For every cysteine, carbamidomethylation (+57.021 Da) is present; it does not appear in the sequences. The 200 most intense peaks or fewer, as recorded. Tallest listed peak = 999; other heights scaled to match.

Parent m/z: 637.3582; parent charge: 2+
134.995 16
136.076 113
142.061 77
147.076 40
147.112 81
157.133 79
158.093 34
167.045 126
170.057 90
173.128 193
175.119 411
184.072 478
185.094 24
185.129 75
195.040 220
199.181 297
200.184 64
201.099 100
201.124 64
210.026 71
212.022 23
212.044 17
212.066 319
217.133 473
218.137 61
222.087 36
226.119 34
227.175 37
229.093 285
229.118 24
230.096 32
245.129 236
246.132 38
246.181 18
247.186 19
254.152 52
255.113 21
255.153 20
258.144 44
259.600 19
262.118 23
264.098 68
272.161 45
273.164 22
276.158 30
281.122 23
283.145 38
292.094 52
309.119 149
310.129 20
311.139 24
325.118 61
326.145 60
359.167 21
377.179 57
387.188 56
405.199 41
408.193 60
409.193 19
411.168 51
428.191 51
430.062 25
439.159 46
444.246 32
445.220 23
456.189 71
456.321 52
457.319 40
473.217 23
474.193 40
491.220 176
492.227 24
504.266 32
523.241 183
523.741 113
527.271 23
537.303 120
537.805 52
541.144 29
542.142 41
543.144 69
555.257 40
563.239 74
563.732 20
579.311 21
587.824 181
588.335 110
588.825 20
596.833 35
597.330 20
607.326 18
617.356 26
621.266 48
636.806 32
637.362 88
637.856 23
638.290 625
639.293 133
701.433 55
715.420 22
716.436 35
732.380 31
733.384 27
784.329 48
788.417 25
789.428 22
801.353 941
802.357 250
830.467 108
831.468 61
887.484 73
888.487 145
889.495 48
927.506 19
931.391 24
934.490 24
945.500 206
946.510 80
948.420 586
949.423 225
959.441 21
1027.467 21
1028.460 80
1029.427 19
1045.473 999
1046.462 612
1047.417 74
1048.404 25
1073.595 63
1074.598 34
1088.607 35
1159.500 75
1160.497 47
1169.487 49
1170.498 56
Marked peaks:
158.093 y1-NH3
173.128 a2
175.119 y1
201.124 b2
444.246 b4
537.303 y9^2
537.805 y9^2+i
637.362 precursor^2
701.433 y6
830.467 y7
831.468 y7+i
945.500 y8
946.510 y8+i
1073.595 y9
1074.598 y9+i
First choice: SLKDELQTALR, more likely than not, 70%

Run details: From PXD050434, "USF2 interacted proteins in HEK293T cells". This sample is of Homo sapiens origin. Sample conditions: strain: HEK293T; material: cells; genotype: overexpression of GFP-USF2; treatment: GFP-Trap pull-down (bait GFP-USF2); extract: GFP-Trap eluate. Proteins were subjected to digestion with trypsin. The measurements used Orbitrap Exploris 240 as the mass spectrometer and HCD for fragmentation.